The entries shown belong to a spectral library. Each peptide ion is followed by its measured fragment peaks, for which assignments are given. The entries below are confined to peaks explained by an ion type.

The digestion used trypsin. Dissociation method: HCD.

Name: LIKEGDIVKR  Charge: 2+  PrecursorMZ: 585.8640
175.119=524 (y1+)
199.181=589 (a2+)
240.134=142 (internal KE-H2O)
242.186=67 (internal IK)
258.145=134 (internal KE)
286.187=76 (y2-NH3+)
303.214=37 (y2+)
464.267=100 (y8-NH3++)
472.781=295 (y8++)
484.314=78 (b4+)
515.367=333 (y4+)
529.322=37 (y9++)
630.393=80 (y5+)
687.415=629 (y6+)
798.445=70 (y7-H2O+)
816.458=999 (y7+)
944.553=741 (y8+)
Estimated probability: 0.99

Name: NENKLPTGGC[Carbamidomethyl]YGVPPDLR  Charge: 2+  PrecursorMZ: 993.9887
175.119=57 (y1+)
216.098=46 (a2+)
226.083=33 (b2-H2O+)
243.145=166 (internal NK)
244.093=242 (b2+)
288.203=651 (y2+)
341.110=40 (b3-NH3+)
356.230=60 (internal NKL)
358.136=101 (b3+)
468.221=29 (b4-H2O+)
469.204=100 (b4-NH3+)
486.231=133 (b4+)
571.321=32 (a5+)
580.311=48 (y5-NH3+)
581.304=219 (b5-H2O+)
582.287=162 (b5-NH3+)
597.336=498 (y5+)
599.315=519 (b5+)
694.836=32 (y13++)
1133.543=31 (y10+)
1190.561=70 (y11+)
1291.605=32 (y12+)
1388.665=999 (y13+)
1501.746=146 (y14+)
Estimated probability: 0.99

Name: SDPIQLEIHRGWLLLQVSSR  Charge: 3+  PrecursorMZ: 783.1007
101.072=68 (imm(Q))
175.072=119 (a2+)
175.119=139 (y1+)
183.149=991 (internal PI-CO)
203.066=123 (b2+)
211.144=337 (internal PI)
242.150=86 (internal IQ)
300.119=379 (b3+)
339.203=411 (internal PIQ)
349.184=85 (y3+)
385.209=96 (a4+)
413.203=120 (b4+)
448.252=118 (y4+)
541.263=70 (b5+)
576.311=183 (y5+)
581.329=55 (internal PIQLE)
657.885=108 (y11++)
689.394=212 (y6+)
715.747=98 (y18+++)
726.415=196 (y12++)
802.477=195 (y7+)
847.479=457 (y14++)
904.021=683 (y15++)
915.564=134 (y8+)
959.043=172 (y16-H2O++)
959.542=365 (y16-NH3++)
968.050=999 (y16++)
1024.594=244 (y17++)
1073.119=276 (y18++)
1158.666=123 (y10+)
Estimated probability: 0.99

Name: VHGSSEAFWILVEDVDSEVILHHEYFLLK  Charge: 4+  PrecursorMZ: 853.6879
120.081=405 (imm(F))
147.113=101 (y1+)
159.092=999 (imm(W))
185.165=182 (internal LV-CO)
213.161=105 (internal LV)
227.176=91 (internal IL)
237.135=99 (b2+)
260.197=118 (y2+)
344.146=98 (internal VED)
373.282=97 (y3+)
501.229=186 (b9++)
557.773=104 (b10++)
668.302=286 (b7+)
787.373=95 (a8+)
812.458=72 (y6+)
814.451=93 (y13++)
815.370=892 (b8+)
949.518=196 (y7+)
1001.450=797 (b9+)
1034.527=83 (y17-H2O++)
1043.530=188 (y17++)
1086.575=255 (y8+)
1093.065=181 (y18++)
1114.534=368 (b10+)
1149.604=157 (y19++)
1199.661=179 (y9+)
1227.620=115 (b11+)
1312.748=138 (y10+)
Estimated probability: 0.99